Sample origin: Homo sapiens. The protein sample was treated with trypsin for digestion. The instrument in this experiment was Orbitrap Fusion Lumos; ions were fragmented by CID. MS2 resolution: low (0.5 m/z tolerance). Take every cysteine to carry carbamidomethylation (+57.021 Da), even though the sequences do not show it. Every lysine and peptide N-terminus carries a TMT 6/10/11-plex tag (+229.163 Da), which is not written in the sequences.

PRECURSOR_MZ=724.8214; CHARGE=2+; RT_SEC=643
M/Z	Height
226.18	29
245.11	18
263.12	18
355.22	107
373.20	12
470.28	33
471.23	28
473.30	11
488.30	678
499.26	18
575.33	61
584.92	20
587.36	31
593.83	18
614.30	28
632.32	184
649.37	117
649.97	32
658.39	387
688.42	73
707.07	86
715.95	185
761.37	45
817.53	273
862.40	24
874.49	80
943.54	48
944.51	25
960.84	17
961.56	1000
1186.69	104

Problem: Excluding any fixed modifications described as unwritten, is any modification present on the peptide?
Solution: Modifications to report: none.

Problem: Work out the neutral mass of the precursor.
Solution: 1447.628 Da, where the mass equals 2 times (m/z − 1.00728).

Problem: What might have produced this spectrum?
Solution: NENTEGSPQED
Confidence: secure
Other candidates: nothing close

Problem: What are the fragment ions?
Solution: 245.11: y2-H2O | 263.12: y2 | 373.20: y3-H2O | 470.28: y4-H2O | 473.30: b2 | 488.30: y4 | 575.33: y5 | 587.36: b3 | 614.30: y6-H2O | 632.32: y6 | 688.42: b4 | 715.95: parent-H2O²⁺ | 761.37: y7 | 817.53: b5 | 862.40: y8 | 874.49: b6 | 943.54: b7-H2O | 961.56: b7 | 1186.69: b9

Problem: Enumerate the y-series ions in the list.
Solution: y2, y4, y5, y6, y7 and y8.

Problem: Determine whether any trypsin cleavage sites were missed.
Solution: There are none.